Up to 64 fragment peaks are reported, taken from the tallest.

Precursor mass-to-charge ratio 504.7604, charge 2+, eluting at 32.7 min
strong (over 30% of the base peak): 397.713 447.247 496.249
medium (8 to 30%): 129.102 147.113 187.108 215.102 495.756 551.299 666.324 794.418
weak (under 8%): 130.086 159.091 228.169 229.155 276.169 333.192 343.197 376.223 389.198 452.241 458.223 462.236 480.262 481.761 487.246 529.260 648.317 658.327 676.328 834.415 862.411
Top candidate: DVKDAFWK, 99%
PTMs: none
Error: -1.4 ppm
Explained intensity: 96%
Bond coverage: 7 of 7
Order not fixed by the main ion series: none
Fragment matches: y1-H2O (129.10); y1-NH3 (130.09); y1 (147.11); imm W (159.09); a2 (187.11); b2 (215.10); int VK (228.17); y2 (333.19); b3 (343.20); y6-NH3²⁺ (389.20); y6²⁺ (397.71); y7²⁺ (447.25); b4 (458.22); int KDAF (462.24); y3 (480.26); prec-H2O²⁺ (495.76); prec-NH3²⁺ (496.25); b5 (529.26); y4 (551.30); y5-H2O (648.32); y5 (666.32); b6 (676.33); y6 (794.42); a7 (834.42); b7 (862.41)

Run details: Sample details: run type: standard. Peptide fragmentation: HCD. Origin: chemical peptide synthesis.